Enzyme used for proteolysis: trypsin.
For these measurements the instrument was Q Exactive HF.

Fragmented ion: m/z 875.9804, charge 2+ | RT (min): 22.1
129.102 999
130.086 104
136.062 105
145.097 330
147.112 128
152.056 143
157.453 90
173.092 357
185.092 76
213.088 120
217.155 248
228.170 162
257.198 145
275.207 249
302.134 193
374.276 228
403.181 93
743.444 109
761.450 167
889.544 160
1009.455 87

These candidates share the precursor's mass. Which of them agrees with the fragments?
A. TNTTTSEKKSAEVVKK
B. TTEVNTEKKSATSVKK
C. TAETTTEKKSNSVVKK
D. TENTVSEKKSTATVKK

It's C: TAETTTEKKSNSVVKK.

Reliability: almost certain
Annotation: 129.10 (y1-H2O+) | 130.09 (y1-NH3+) | 145.10 (a2+) | 147.11 (y1+) | 173.09 (b2+) | 228.17 (int(VK)) | 257.20 (y2-H2O+) | 275.21 (y2+) | 302.13 (b3+) | 374.28 (y3+) | 403.18 (b4+) | 743.44 (y7-H2O+) | 761.45 (y7+) | 889.54 (y8+)